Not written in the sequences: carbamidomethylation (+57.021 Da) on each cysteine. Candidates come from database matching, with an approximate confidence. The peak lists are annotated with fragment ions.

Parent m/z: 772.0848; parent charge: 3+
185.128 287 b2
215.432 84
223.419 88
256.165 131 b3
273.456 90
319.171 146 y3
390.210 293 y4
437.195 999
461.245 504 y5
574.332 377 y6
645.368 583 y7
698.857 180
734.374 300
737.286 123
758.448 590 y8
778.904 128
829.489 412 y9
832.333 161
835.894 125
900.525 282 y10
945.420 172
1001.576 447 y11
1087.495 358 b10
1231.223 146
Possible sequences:
1. ALAPDM[Oxidation]TIEELLTAALALAASGR (confidence 0.99)
Precursor error: +3.3 ppm | Backbone bonds with an ion: 12 of 22 | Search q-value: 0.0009 | Taxon: Pseudoramibacter alactolyticus | Precursor neutral mass: 2313.233 Da

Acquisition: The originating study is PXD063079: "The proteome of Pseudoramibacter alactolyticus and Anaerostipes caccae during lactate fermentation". Species in the dataset: Anaerostipes caccae and Pseudoramibacter alactolyticus. Conditions of this sample: material: cells; time: mid-exponential phase. Digested with trypsin. Instrument: Q Exactive (fragmentation by HCD).